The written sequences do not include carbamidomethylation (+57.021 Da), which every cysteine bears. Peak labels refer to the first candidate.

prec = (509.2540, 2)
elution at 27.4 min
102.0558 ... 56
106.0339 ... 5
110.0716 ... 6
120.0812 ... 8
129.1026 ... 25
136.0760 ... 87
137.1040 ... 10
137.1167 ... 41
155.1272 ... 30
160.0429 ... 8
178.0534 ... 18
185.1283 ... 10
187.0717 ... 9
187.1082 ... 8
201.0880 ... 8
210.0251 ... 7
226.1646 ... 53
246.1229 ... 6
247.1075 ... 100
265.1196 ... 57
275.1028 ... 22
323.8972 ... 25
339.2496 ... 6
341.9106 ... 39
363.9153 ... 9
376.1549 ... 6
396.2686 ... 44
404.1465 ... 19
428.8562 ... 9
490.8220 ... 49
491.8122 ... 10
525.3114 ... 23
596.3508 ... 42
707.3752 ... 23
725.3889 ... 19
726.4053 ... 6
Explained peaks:
  136.0760 immonium Y
  265.1196 a2
  102.0558 a1
  226.1646 y2
  396.2686 y4
  596.3508 y6
  137.1167 y1-H2O
  155.1272 y1
  525.3114 y5
  707.3752 y7-H2O
  275.1028 b2-H2O
  404.1465 b3-H2O
  725.3889 y7
  185.1283 int. IA
  187.0717 int. EG
  201.0880 int. EA
  339.2496 y3
Suggested sequence: EYEAEGIAK(+8) (0.99)
Molecular formula: C38[13C]6H68N8[15N]2O17 | Error: +2.8 ppm | Matched intensity: 61% | Cleavages seen: 7 of 8 | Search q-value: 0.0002 | Source protein: Methylcrotonoyl-CoA carboxylase beta chain, mitochondrial (MCCC2, Q9HCC0) | Position in protein: 412-420

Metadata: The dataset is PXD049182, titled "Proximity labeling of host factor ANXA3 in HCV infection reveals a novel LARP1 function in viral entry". The sample: organism: Homo sapiens; hepatitis C virus; strain: Huh7.5; material: cell lysate streptavidin pull-down; extract: biotinylated proteins, streptavidin enrichment, in-gel trypsin digest. Digestion protease: trypsin. Spectra from Q Exactive, fragmentation method HCD.